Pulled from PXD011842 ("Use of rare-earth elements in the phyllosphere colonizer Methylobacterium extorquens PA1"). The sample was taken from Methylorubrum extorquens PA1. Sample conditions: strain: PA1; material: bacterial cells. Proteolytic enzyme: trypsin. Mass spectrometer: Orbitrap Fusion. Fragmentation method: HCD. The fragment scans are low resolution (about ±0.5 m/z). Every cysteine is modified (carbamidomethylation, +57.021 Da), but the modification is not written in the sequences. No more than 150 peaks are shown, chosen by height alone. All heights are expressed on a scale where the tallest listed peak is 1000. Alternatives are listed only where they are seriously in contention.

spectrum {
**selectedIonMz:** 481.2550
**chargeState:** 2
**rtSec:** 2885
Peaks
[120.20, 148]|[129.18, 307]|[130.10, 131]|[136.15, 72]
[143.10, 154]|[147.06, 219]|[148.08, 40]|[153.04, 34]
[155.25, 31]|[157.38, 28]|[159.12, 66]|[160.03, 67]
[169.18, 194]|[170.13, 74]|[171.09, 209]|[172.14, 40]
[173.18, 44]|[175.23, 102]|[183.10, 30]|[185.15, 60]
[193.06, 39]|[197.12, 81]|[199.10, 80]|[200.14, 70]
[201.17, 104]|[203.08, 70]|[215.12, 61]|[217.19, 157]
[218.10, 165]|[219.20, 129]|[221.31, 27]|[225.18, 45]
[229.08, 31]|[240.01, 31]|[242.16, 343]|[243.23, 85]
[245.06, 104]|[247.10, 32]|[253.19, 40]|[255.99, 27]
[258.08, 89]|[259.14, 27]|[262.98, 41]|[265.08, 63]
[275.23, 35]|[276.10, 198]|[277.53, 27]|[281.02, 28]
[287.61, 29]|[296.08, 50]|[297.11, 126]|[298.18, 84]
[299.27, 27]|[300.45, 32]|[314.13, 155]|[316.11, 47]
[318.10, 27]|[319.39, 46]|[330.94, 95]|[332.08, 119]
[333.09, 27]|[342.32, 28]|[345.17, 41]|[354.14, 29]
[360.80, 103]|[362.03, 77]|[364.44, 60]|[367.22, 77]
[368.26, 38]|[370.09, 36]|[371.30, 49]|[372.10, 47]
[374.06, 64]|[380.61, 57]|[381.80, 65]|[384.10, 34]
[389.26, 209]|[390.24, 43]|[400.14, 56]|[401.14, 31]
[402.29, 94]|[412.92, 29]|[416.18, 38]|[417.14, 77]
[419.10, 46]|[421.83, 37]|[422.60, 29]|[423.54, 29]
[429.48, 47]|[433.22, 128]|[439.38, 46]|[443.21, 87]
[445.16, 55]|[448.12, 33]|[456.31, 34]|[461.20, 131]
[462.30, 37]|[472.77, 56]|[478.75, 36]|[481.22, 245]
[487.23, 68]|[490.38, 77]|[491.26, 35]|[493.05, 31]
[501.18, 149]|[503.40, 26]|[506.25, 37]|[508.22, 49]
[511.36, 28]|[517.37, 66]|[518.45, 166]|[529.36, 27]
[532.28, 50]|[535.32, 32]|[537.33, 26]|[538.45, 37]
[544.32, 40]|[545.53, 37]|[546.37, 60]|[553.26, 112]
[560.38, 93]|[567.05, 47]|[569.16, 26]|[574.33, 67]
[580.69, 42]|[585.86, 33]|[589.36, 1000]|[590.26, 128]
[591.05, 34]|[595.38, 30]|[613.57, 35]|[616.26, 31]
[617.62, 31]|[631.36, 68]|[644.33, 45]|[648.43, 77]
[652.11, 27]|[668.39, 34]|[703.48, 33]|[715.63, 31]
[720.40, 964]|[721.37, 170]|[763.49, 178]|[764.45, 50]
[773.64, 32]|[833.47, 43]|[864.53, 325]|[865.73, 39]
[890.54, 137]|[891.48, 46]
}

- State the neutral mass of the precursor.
  Applying (m/z − 1.00728) × 2 yields 960.495 Da.

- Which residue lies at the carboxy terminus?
  Lysine (K).

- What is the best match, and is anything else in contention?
  AGLMAELEK - secure

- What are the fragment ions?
    147.06 y1
  276.10 y2
  389.26 y3
  518.45 y4
  589.36 y5
  720.40 y6
  360.80 y6(2+)
  833.47 y7
  890.54 y8
  242.16 b3
  371.30 y3-18
  668.39 b7-18
  129.18 b2 or y1-18
  390.24 y3+i
  590.26 y5+i
  721.37 y6+i
  891.48 y8+i

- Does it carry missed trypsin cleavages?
  No missed cleavages.

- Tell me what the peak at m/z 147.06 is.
  m/z 147.06: y1, the last residue (K), charge 1+.